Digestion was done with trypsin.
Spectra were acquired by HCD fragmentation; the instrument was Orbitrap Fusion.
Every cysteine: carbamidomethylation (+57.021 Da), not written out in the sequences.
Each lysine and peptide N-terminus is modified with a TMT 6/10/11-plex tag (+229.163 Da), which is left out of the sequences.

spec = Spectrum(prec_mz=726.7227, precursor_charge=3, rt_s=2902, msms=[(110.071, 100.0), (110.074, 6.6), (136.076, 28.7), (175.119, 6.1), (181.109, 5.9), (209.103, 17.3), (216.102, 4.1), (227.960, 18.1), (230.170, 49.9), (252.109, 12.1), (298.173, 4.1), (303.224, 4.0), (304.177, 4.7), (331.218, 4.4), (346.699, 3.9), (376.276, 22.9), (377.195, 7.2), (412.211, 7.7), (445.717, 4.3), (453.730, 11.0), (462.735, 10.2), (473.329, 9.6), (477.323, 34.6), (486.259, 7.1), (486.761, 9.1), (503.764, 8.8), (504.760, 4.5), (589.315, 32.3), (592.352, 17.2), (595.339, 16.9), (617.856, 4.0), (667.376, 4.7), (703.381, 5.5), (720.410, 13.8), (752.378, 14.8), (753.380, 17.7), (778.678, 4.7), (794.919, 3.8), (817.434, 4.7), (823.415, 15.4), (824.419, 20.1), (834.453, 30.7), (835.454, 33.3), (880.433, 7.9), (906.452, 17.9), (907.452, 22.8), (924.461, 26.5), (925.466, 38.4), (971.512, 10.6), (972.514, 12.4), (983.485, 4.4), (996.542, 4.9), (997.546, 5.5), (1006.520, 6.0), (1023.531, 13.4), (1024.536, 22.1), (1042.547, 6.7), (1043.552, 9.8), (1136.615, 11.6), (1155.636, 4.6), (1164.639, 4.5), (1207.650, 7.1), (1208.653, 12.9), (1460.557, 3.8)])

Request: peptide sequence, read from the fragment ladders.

The precursor m/z of 726.7227 at charge 3+ translates to a neutral mass of 2177.146 Da.

y ions: C-terminus first, starting mass water plus a proton (19.018):
y1 376.276: +357.258 = K(+229.16)
y2 477.323: +101.047 = T
y3 592.352: +115.029 = D
y4 720.410: +128.058 = Q
y5 834.453: +114.043 = N
y6 971.512: +137.059 = H
y7 1042.547: +71.035 = A
y8 1155.636: +113.089 = L/I
Difference between MH+ and the last y ion: 1022.52 = a gap (residues unknown)

Reading from the N-terminal end, the b series starts at a proton (1.007):
b1 331.218: +330.211 = T with the terminal +229.16
b(n) 589.315: +258.097 = tentatively E + E
b(n) 752.378: +163.063 = Y
b(n) 823.415: +71.037 = A
b(n) 924.461: +101.046 = T
b(n) 1023.531: +99.070 = V
b(n) 1136.615: +113.084 = L/I
b(n) 1207.650: +71.035 = A

Partial sequence: T[258.097]YATVLAHNQDTK. Each L may be isoleucine.

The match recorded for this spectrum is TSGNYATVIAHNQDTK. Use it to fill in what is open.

SGN accounts for the 258.097 gap (calc. 258.096).
The peptide's calculated mass is 2177.148 Da.

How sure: firm, 99%
Marked peaks: 110.071 imm(H), 230.170 cleaved tag, 477.323 y_2, 589.315 b_4, 834.453 y_5, 136.076 imm(Y), 924.461 b_7, 376.276 y_1, 1024.536 y_7-H2O, 906.452 b_7-H2O, 209.103 internal AH, 592.352 y_3, 823.415 b_6, 752.378 b_5, 720.410 y_4, 1023.531 b_8, 972.514 y_6 13C, 252.109 internal HN, 1136.615 b_9, 971.512 y_6, 486.259 y_6^2, 1207.650 b_10, 1042.547 y_7, 181.109 internal AH-CO, 703.381 y_4-NH3, 817.434 y_5-NH3, 1155.636 y_8, 331.218 b_1, 303.224 a_1